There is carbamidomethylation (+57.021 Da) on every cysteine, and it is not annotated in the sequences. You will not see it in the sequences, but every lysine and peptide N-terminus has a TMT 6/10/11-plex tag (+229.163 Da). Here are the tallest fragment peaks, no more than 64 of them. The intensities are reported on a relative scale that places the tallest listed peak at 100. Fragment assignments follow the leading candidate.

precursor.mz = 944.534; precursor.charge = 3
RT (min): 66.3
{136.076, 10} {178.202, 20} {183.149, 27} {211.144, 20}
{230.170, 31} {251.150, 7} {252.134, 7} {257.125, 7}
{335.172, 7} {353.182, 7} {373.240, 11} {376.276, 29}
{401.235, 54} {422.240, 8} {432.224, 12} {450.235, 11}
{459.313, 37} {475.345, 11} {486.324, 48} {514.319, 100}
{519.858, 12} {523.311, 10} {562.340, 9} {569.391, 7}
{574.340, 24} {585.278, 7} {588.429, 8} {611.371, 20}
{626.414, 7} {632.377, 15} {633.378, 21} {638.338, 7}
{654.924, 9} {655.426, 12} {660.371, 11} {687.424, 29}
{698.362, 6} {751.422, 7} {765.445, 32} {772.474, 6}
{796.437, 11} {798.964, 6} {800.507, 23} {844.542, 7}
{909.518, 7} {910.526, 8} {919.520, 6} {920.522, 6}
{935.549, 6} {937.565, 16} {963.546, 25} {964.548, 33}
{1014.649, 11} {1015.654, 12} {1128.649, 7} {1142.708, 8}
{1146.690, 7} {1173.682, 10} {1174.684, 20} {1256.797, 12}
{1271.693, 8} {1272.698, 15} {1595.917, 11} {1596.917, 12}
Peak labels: y1+ (376.276), y2+ (523.311), y3+ (638.338), y4+ (751.422), b2+ (401.235), b3+ (514.319), b4+ (611.371), b6+ (765.445), b8+ (963.546), b10+ (1173.682), y2-CH4SO+ (459.313), y3-CH4SO+ (574.340), y4-CH4SO+ (687.424), y5-CH4SO+ (800.507), y6-CH4SO+ (937.565), y9-CH4SO+ (1271.693), a2+ (373.240), a3+ (486.324), a8+ (935.549), internal-PPG (252.134), internal-PGPT (353.182), internal-NLPP (422.240), internal-PPGPT (450.235), imm. Y (136.076), whole tag (230.170)
Interpretation: GNLPPGPTPLPIIGNYHLIDM(+15.99)K [probable, 90%]
Modifications: oxidation on M21
Calculated monoisotopic mass: 2830.5821 Da
Share of listed intensity explained: 56%
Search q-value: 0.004
Neutral mass: 2830.580 Da

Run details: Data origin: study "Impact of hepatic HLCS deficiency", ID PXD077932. Species: Mus musculus. The enzyme used for digestion was trypsin. Spectra were acquired by HCD fragmentation; the instrument was Orbitrap Fusion Lumos.